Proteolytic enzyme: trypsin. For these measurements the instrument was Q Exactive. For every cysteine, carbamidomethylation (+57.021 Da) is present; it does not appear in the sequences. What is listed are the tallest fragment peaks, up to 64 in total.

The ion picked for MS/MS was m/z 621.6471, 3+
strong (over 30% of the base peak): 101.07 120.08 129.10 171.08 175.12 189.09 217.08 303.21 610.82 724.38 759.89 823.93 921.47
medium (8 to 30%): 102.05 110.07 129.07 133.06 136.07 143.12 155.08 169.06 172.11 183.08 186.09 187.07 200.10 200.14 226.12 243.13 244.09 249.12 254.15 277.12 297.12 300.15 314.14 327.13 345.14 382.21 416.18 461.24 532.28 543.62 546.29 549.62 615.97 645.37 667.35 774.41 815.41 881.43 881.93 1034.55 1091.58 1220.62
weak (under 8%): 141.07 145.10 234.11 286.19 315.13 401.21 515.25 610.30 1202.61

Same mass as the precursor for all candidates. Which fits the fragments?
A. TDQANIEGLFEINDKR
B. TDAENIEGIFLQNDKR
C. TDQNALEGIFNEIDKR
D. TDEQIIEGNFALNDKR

Best fit: A
Counting the matched b and y ions gives 20 for A, 6 for B, 16 for C and 8 for D.

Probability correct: 0.99
Ions assigned: 101.07 = Imm-Q | 102.05 = Imm-E | 120.08 = Imm-F | 169.06 = int EG-H2O | 172.11 = int QA-CO | 175.12 = y1 | 186.09 = int AN | 187.07 = int EG | 189.09 = a2 | 200.10 = int QA | 217.08 = b2 | 243.13 = int IE | 244.09 = int DQ | 249.12 = int FE-CO | 277.12 = int FE | 286.19 = y2-NH3 | 300.15 = int IEG | 303.21 = y2 | 314.14 = int QAN | 315.13 = int DQA | 327.13 = b3-H2O | 345.14 = b3 | 401.21 = y3-NH3 | 416.18 = b4 | 461.24 = y7(2+) | 515.25 = y4-NH3 | 532.28 = y4 | 546.29 = y9(2+) | 549.62 = y14(3+) | 610.82 = y10(2+) | 615.97 = precursor-NH3(3+) | 645.37 = y5 | 667.35 = y11(2+) | 724.38 = y12(2+) | 759.89 = y13(2+) | 774.41 = y6 | 815.41 = y14-NH3(2+) | 823.93 = y14(2+) | 881.43 = y15(2+) | 881.93 = y15(2+)+i | 921.47 = y7 | 1034.55 = y8 | 1091.58 = y9 | 1202.61 = y10-H2O | 1220.62 = y10